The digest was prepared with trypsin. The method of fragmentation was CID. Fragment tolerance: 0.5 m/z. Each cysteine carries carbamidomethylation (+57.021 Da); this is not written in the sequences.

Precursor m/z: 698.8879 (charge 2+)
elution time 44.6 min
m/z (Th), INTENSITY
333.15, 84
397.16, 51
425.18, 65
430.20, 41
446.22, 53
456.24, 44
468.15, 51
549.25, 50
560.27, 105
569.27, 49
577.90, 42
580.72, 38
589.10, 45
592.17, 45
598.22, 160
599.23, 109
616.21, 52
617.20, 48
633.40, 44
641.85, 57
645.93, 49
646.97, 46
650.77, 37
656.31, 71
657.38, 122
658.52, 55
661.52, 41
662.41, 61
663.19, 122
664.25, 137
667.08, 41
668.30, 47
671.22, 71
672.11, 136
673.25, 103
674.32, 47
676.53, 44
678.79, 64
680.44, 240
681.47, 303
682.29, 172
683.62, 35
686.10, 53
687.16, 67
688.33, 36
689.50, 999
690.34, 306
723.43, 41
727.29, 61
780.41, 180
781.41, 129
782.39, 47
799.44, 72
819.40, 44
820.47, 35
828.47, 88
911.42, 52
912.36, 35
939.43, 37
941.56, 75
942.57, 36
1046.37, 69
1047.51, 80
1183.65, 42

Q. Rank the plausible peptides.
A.
1) NVEIITEPAPVSK (prob. 99%)

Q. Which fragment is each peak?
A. 333.15 -> y3, 430.20 -> y4, 456.24 -> b4, 569.27 -> b5, 598.22 -> y6, 641.85 -> y12++, 689.50 -> p-H2O++, 799.44 -> b7, 828.47 -> y8, 941.56 -> y9, 942.57 -> y9 iso1, 1047.51 -> b10-NH3, 1183.65 -> y11

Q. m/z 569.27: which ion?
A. m/z 569.27, ion b5, the first 5 residues (NVEII), charge 1+.

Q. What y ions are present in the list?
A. y3, y4, y6, y8, y9, y11 and y12.

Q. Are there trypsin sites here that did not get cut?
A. The peptide contains none.

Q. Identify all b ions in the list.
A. b4, b5 and b7.